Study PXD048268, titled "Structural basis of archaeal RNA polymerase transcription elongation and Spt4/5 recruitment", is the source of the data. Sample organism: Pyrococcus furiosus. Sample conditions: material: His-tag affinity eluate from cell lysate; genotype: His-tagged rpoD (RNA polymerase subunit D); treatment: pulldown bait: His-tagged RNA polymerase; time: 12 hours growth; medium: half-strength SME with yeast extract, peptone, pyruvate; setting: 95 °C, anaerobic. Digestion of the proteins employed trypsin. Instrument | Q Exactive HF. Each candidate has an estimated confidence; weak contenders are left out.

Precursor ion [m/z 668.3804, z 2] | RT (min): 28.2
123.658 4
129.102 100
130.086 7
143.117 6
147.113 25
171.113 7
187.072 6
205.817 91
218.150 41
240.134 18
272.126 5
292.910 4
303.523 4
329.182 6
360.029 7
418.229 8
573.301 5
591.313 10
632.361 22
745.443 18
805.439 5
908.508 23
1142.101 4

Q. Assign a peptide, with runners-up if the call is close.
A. LGEKYITIAEAK
ID confidence: 0.99

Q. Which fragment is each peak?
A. 129.102: y_1-H2O | 130.086: y_1-NH3 | 143.117: a_2 | 147.113: y_1 | 171.113: b_2 | 187.072: int(GE) | 218.150: y_2 | 272.126: int(AEA) | 329.182: y_3-H2O | 418.229: y_4 | 573.301: b_5-H2O | 591.313: b_5 | 632.361: y_6 | 745.443: y_7 | 805.439: b_7 | 908.508: y_8

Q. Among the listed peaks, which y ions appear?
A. y1, y2, y4, y6, y7 and y8.

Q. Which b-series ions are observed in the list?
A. b2, b5 and b7.

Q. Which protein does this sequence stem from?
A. DNA-directed RNA polymerase subunit Rpo4 (rpo4, Q8U216), residues 7 to 18.

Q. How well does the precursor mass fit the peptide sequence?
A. Error in ppm: +1.3 (calculated m/z 668.3796).